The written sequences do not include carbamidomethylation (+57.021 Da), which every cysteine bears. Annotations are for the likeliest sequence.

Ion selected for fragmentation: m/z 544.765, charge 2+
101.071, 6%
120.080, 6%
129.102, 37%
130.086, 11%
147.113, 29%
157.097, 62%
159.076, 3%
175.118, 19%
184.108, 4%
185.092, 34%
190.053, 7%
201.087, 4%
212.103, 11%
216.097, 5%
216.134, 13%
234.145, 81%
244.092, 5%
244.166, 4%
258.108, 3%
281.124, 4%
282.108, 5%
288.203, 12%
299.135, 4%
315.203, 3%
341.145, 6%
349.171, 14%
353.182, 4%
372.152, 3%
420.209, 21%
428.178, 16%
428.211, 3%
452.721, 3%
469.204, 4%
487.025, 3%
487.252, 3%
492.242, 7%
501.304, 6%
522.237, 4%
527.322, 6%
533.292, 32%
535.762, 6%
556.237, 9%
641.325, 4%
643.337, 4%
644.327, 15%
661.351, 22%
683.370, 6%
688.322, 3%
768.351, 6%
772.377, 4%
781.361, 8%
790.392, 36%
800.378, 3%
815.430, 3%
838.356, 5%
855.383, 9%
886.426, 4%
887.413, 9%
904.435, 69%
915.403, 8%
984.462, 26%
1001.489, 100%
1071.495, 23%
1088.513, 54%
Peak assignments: y1 +K at 147.113; y2 +S at 234.145; y3 +D at 349.171; y4 +A at 420.209; y5 +L at 533.292; y6 +Q at 661.351; y7 +E at 790.392; y8 +N at 904.435; y8²⁺ at 452.721; y9 +P at 1001.489; b2 +SP at 185.092; b3 +N at 299.135; b4 +E at 428.178; b5 +Q at 556.237; b8 +LAD at 855.383; y1-H2O at 129.102; y1-NH3 at 130.086; y2-H2O at 216.134; y6-H2O at 643.337; y6-NH3 at 644.327; y7-H2O at 772.377; y8-H2O at 886.426; y8-NH3 at 887.413; y9-NH3 at 984.462; y9-H2O²⁺ at 492.242; b3-H2O at 281.124; b3-NH3 at 282.108; b8-NH3 at 838.356; a2 at 157.097; precursor-H2O²⁺ at 535.762; precursor at 1088.513; PN-CO internal at 184.108; PN internal at 212.103; NE-CO internal at 216.097; NE internal at 244.092; EQ internal at 258.108; PNE internal at 341.145; NEQ internal at 372.152; QLAD internal at 428.211; PNEQ internal at 469.204; imm(Q) at 101.071
Possible peptides:
- SPNEQLADSK, probability 0.99
Theoretical neutral mass: 1087.5146 Da
Matched intensity: 84%
Cleavages seen: 9 of 9
Residues whose order the peaks leave open: none

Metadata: Sample species: Nicotiana benthamiana. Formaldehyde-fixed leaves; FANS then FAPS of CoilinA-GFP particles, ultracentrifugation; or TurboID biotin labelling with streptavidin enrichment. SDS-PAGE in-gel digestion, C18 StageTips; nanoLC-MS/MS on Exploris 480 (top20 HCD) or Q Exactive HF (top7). Recorded for this sample: material: leaf nuclear fractions and isolated Cajal bodies; extract: fluorescence-activated sorted nuclei and particles, crosslink reversed; method: label-free, Orbitrap Exploris 480, top20 HCD; pooled peak list. Digestion enzyme: trypsin. Processing: isotope clusters collapsed and converted to charge 1; other peaks left as measured.